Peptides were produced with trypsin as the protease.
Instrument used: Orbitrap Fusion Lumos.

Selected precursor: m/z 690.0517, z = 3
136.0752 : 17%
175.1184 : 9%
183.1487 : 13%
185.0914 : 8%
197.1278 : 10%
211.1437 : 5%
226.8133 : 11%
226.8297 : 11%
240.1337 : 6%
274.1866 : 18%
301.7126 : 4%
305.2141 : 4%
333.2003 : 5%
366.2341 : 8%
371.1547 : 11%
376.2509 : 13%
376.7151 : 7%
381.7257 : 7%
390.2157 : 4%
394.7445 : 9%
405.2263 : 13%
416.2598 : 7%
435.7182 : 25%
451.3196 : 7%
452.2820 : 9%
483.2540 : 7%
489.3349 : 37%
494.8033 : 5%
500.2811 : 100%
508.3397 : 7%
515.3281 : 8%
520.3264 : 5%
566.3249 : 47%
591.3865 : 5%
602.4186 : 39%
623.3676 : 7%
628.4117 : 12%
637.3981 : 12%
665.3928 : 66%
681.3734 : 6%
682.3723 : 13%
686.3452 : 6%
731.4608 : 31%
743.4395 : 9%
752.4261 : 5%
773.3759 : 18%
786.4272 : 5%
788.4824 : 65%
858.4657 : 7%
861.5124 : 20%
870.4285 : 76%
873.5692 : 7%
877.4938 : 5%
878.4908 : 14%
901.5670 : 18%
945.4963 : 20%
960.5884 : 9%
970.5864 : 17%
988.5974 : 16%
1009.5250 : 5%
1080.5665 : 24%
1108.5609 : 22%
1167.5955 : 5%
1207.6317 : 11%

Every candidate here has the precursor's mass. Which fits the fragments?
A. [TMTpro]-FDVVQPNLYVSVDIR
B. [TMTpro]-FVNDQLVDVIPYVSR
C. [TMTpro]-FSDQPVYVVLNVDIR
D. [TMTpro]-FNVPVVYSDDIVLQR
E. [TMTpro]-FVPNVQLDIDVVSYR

[TMTpro]-FNVPVVYSDDIVLQR, candidate D. Totals of matched b and y ions: 2 for A, 3 for B, 2 for C, 14 for D and 4 for E.

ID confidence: confident, 99%
Assigned peaks: y1 (175.1184), y3 (416.2598), y4 (515.3281), y5 (628.4117), y6 (743.4395), y7 (858.4657), y8 (945.4963), y9 (1108.5609), y10 (1207.6317), b1 (452.2820), b2 (566.3249), b3 (665.3928), b5 (861.5124), b6 (960.5884), a3 (637.3981), Imm-Y (136.0752), whole tag (305.2141)
Probably mixed in: [TMTpro]-ALLEGLSPLPSADPEVR, charge 3, m/z 690.06; its peaks: y2 (274.1866), b2 (489.3349), y4 (500.2811), b3 (602.4186), y6 (686.3452), b4 (731.4608), y7 (773.3759), b5 (788.4824), y8 (870.4285), b6 (901.5670), b7 (988.5974), y10 (1080.5665), y11 (1167.5955)